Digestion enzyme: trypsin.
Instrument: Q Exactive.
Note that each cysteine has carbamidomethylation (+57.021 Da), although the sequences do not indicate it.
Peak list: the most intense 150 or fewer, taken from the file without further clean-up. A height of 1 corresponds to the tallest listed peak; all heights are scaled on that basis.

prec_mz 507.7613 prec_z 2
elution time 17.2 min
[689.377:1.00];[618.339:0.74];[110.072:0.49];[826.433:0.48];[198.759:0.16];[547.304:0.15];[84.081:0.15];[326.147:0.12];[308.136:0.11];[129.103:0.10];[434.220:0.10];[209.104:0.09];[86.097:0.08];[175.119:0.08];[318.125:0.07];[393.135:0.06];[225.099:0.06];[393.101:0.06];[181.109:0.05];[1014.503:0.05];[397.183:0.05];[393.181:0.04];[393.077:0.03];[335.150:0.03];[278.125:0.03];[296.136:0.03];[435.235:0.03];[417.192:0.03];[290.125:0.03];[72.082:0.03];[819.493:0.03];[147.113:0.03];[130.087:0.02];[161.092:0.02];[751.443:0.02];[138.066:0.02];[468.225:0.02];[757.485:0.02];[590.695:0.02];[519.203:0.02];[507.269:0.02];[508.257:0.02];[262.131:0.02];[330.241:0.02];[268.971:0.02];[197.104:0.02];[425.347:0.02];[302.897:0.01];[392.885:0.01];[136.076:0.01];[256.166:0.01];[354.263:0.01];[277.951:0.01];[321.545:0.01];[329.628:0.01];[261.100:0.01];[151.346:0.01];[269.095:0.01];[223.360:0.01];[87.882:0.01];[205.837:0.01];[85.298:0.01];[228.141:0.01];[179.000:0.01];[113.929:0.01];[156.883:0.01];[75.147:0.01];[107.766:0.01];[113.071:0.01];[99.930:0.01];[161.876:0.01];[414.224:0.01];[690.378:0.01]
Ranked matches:
1) TSHAAIVCR (prob. 99%)
Modified residues: only the fixed ones | Monoisotopic mass: 1013.5076 Da | Mass error: +0.4 ppm | Share of listed intensity explained: 75% | Bond coverage: 7 of 8 | Protein match: Phosphoenolpyruvate-protein phosphotransferase (ptsI, A0A0B7GSZ7) | Observed mass: 1013.508 Da
Interpreted peaks: 689.377 (y6) | 618.339 (y5) | 110.072 (imm H) | 826.433 (y7) | 547.304 (y4) | 326.147 (b3) | 308.136 (b3-H2O) | 434.220 (y3) | 209.104 (HA internal) | 86.097 (imm L/I) | 175.119 (y1) | 318.125 (y2-NH3) | 225.099 (SH internal) | 181.109 (HA-CO internal) | 397.183 (b4) | 335.150 (y2) | 278.125 (SHA-H2O internal) | 296.136 (SHA internal) | 417.192 (y3-NH3) | 72.082 (imm V) | 161.092 (a2) | 468.225 (b5) | 197.104 (SH-CO internal) | 256.166 (AAI internal) | 690.378 (y6 isotope)